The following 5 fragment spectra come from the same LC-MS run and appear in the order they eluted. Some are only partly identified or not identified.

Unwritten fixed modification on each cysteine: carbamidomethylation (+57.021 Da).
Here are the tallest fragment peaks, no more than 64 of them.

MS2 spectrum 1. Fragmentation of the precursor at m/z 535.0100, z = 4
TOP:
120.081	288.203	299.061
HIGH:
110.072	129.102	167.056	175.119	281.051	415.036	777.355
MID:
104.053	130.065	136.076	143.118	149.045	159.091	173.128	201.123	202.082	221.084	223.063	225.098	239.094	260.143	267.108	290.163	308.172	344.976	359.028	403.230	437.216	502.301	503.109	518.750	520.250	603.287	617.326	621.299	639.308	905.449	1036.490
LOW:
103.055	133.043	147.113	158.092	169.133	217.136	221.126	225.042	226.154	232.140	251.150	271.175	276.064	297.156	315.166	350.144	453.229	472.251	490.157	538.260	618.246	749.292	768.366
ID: GIHETTFNSIMKCDVDIR with an M+1 precursor
ID confidence: 80%
Other possibilities: GIHETTFN(deam)SIMKCDVDIR (prob. 10%)
Observed mass: 2136.011 Da (M+1 peak)
Explained peaks (top candidate):
ion	m/z
y2	288.20
imm F	120.08
imm H	110.07
y6	777.36
y1	175.12
internal SI-28	173.13
b3	308.17
y7	905.45
b6-18	621.30
y3	403.23
internal HE	267.11
y8	1036.49
a2	143.12
b4	437.22
internal MK	260.14
internal SI	201.12
b6	639.31
b3-18	290.16
y8^2+	518.75
y5	617.33
y4	502.30
b5-18	520.25
internal NS	202.08
imm M	104.05
b5	538.26
y7^2+	453.23
internal NSI-18	297.16
internal CDVD	490.16
internal NSI	315.17
b7-18	768.37
internal CD	276.06
internal IH	251.15
y1-17	158.09
imm C(cam)	133.04
y2-17	271.18

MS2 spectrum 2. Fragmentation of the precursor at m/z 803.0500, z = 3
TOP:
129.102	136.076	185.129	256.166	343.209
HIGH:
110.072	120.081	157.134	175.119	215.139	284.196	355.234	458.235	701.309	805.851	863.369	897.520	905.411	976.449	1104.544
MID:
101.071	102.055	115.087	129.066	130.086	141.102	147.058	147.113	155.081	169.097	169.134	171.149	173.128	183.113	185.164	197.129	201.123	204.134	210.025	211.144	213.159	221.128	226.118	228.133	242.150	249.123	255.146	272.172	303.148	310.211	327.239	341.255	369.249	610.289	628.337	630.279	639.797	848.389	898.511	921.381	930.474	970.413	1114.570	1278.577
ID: IAALVIDN(deam)GSGMCKAGFAGDDAPR
ID confidence: 99%
Matched intensity: 56%
Source protein: Actin, cytoplasmic 2 (ACTG1, P63261)
Position in protein: 5-28
Organism: Homo sapiens
Observed mass: 2406.128 Da
Residues whose order the peaks leave open: I1-A2, I6-C13, F17-A18, G19-D20
Explained peaks:
ion	m/z
b3	256.17
b2	185.13
y3	343.21
y9	905.41
y10	976.45
imm F	120.08
a2	157.13
y1	175.12
y4	458.24
internal AALV	355.23
y11	1104.54
internal ALV	284.20
y19^2+	970.41
internal AG-28	101.07
a4	341.26
y6	630.28
b4	369.25
internal LV	213.16
internal LV-28	185.16
y2	272.17
y2-17	255.15
internal AP	169.10
y8	848.39
internal AP-28	141.10
internal AG	129.07

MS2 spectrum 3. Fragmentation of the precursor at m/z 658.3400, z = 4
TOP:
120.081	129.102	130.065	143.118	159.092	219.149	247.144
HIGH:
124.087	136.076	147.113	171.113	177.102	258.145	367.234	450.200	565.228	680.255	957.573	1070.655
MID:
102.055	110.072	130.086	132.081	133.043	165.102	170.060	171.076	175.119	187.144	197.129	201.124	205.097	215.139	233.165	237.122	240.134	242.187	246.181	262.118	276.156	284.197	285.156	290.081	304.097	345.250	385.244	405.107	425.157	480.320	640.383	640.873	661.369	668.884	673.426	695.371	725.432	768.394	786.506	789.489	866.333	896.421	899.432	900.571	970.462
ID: NKM(ox)DPHSMNSRVFIGNLNTLVVK
ID confidence: 50%
Other possibilities: NKMDPHSM(ox)NSRVFIGNLNTLVVK (prob. 40%)
Observed mass: 2629.331 Da
Explained peaks (top candidate):
ion	m/z
imm F	120.08
y1-18	129.10
y9	957.57
y10	1070.66
y1	147.11
y1-17	130.09
y6	673.43
y7-17^2+	385.24
imm H	110.07
y2	246.18
y7	786.51
y3	345.25
internal IGN	285.16
b17-18^2+	970.46

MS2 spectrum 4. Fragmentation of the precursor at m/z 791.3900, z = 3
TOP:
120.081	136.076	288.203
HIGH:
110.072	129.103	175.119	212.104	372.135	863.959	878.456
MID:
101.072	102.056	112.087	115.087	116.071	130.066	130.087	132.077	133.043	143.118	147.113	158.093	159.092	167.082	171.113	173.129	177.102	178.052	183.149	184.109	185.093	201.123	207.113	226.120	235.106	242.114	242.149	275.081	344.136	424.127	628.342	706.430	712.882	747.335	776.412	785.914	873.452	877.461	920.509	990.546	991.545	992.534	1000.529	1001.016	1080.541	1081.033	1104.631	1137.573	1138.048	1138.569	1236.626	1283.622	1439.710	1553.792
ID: PNCCLGVFGLSLYTTERDLR with an M+1 precursor
ID confidence: 90%
Matched intensity: 59%
Source protein: Transformer-2 protein homolog beta (TRA2B, P62995)
Position in protein: 116-135
Organism: Homo sapiens
Observed mass: 2371.148 Da (M+1 peak)
Residues whose order the peaks leave open: G6-V7, F8-D18
Explained peaks:
ion	m/z
y2	288.20
imm F	120.08
imm Y	136.08
y1	175.12
b2	212.10
y15^2+	863.96
b3	372.14
y18^2+ iso1	1081.03
y13^2+	785.91
y16^2+	920.51
imm C(cam)	133.04
internal LS	201.12
a2	184.11
y18^2+	1080.54
y17^2+	1000.53
internal LS-28	173.13
internal LG-28	143.12
y19^2+	1137.57
y1-17	158.09
a3	344.14
y7-17	873.45
imm E	102.06
imm R-17	112.09
internal NC	275.08
internal LG	171.11
y10-17	1236.63
y13-17	1553.79

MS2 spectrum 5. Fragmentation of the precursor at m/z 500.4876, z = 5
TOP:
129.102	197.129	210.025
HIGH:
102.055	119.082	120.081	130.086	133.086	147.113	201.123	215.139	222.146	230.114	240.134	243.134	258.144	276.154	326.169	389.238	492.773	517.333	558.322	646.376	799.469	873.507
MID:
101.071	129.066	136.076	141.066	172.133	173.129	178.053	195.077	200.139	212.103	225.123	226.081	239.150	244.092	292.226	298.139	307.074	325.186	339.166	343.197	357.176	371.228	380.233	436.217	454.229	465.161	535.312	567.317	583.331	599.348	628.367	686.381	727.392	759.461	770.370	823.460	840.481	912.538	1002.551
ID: ELTQIKQKVDSLLENLEKIEK
ID confidence: 99%
Matched intensity: 51%
Observed mass: 2497.402 Da
Residues whose order the peaks leave open: E1-L2, T3-L12
Explained peaks:
ion	m/z
y1-18	129.10
a1	102.06
a2	215.14
y1	147.11
y5	646.38
y1-17	130.09
y4	517.33
y3	389.24
y2-18	258.14
y8-18^2+	492.77
y9^2+	558.32
y7	873.51
b2	243.13
y2	276.15
b3-18	326.17
b4-18	454.23
b2-18	225.12
internal LTQ-18	325.19
imm Q	101.07
y8	1002.55
y5-18	628.37
y6	759.46
internal LTQ	343.20
internal LEN	357.18
y3-18	371.23
b10-18^2+	583.33
b7-18	823.46
b5-18	567.32
internal LEN-18	339.17
y6^2+	380.23

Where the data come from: Sample origin: Homo sapiens. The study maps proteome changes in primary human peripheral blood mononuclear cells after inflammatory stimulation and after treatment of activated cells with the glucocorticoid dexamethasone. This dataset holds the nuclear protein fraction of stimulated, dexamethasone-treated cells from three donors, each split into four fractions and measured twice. Conditions of this sample: material: peripheral blood mononuclear cells; treatment: inflammatory stimulation plus dexamethasone; extract: nuclear proteins; method: Q Exactive LC-MS/MS. The experiment used HCD for fragmentation.